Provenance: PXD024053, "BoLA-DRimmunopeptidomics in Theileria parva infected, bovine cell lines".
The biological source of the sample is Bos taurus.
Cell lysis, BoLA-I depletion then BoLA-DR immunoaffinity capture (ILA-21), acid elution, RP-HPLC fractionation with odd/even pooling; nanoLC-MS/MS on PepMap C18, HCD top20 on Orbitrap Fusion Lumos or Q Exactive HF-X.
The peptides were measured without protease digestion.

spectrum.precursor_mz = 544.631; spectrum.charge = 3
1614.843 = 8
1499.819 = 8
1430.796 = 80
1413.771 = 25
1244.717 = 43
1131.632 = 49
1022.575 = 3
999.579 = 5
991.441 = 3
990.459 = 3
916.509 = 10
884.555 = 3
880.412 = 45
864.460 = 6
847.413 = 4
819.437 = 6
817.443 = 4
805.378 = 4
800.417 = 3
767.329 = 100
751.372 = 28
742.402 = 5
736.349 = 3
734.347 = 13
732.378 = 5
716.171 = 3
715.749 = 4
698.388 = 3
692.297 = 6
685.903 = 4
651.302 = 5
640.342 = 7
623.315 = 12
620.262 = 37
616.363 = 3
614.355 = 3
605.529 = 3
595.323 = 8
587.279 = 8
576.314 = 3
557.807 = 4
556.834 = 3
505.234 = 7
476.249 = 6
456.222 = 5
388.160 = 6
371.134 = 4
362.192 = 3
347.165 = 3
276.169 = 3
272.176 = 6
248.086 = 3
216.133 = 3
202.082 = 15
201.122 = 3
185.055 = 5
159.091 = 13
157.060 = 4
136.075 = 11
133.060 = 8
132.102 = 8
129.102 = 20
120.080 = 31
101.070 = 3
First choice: SNWISKVQKLSLDN, probability 99%
Modifications: none
Calculated mass: 1630.8679 Da
Share of listed intensity explained: 38%
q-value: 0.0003
Protein match: Transferrin receptor protein 1 (TFRC, A0AAA9U1C1)
Location: 572-585
Organism: Bos taurus
Observed mass: 1630.871 Da
Peak identities: 101.070 [immonium Q], 133.060 [y1], 159.091 [immonium W], 185.055 [b2-NH3], 202.082 [b2], 248.086 [y2], 371.134 [b3-NH3], 388.160 [b3], 557.807 [y10-NH3++], 614.355 [y11-NH3++], 800.417 [y7-NH3], 817.443 [y7], 916.509 [y8], 1131.632 [y10], 1244.717 [y11], 1413.771 [y12-NH3], 1430.796 [y12], 1499.819 [b13]
Apparently also in the isolation window: FKEAFQLFDRTGDG, 3+, precursor 544.27. Ions: 276.169 [b2], 476.249 [b4], 505.234 [y5], 620.262 [y6], 623.315 [b5], 751.372 [b6], 767.329 [y7], 864.460 [b7], 880.412 [y8]